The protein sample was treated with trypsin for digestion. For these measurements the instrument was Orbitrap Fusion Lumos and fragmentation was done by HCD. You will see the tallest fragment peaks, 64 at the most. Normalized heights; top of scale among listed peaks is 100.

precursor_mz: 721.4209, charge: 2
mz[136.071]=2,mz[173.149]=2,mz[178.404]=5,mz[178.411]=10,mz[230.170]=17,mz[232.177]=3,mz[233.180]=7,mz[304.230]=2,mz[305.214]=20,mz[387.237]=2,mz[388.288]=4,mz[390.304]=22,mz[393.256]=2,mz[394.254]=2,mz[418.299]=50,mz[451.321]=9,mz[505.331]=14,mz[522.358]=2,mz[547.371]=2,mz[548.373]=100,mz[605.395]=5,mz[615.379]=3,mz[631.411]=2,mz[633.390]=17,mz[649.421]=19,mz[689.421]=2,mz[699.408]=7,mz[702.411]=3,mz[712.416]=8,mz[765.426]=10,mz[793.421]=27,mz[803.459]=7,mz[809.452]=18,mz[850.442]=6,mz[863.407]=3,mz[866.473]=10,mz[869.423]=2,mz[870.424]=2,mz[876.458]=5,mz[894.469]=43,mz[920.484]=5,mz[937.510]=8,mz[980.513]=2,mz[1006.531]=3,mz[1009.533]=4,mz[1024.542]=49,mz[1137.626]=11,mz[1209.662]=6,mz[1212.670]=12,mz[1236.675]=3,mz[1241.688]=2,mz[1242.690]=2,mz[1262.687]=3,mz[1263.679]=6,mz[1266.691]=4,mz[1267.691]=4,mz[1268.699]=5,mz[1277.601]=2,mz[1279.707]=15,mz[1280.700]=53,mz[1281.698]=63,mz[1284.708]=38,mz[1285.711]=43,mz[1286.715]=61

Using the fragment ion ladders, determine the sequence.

The neutral mass of the precursor (m/z 721.4209, 2+) is 1440.827 Da.

For the y series, read from the C-terminus and start from water plus a proton (19.018):
y1 451.321: +432.303 = K(+304.21)
y2 548.373: +97.052 = P
y3 649.421: +101.048 = T
y4 809.452: +160.031 = C(+57.02)
y5 937.510: +128.058 = Q
y6 1024.542: +87.032 = S
Remaining mass between the last y ion and MH+: 417.29 = L/I with the terminal +304.21

b series (read from the N-terminus; start 1.007, a proton):
b1 418.299: +417.292 = L/I with the terminal +304.21
b2 505.331: +87.032 = S
b3 633.390: +128.059 = Q
b4 793.421: +160.031 = C(+57.02)
b5 894.469: +101.048 = T
Remaining mass between the last b ion and MH+ - H2O: 529.35 = possibly K(+304.21) + P

So the match is [TMTpro]-ISQC[Carbamidomethyl]TPK[TMTpro], and its mass works out to 1440.826 Da. The masses do not tell L from I, so that choice is not read from the ladders.

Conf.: almost certain
Labelled peaks:
305.214	tag ion
390.304	a1
418.299	b1
451.321	y1
505.331	b2
548.373	y2
605.395	a3
615.379	b3-H2O
631.411	y3-H2O
633.390	b3
649.421	y3
712.416	precursor-H2O²⁺
765.426	a4
793.421	b4
809.452	y4
866.473	a5
876.458	b5-H2O
894.469	b5
920.484	y5-NH3
937.510	y5
1006.531	y6-H2O
1024.542	y6